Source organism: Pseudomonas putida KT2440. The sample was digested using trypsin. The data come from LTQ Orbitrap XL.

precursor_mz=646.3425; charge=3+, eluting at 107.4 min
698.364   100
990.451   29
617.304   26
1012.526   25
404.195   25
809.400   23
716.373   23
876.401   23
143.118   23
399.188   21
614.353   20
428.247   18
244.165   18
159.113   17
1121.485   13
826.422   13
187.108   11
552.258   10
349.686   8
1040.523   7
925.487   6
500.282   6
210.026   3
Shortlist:
* SVKEGLPSVDVQPSMHVK | probable
Modifications: none | Calculated monoisotopic mass: 1936.0088 Da | Precursor mass error: -1.6 ppm | Share of listed intensity explained: 60% | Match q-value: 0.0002 | Protein: Glycosyl transferase (PP_1786, Q88LZ0) | Position in protein: 2-19
Peak labels: a2 (159.113); b2 (187.108); y6^2 (349.686); internal PSVD (399.188); internal KEGL (428.247); internal PSMHV (552.258); b6 (614.353); y6 (698.364); y7-NH3 (809.400); y7 (826.422); y8 (925.487); b10 (1012.526); y9 (1040.523)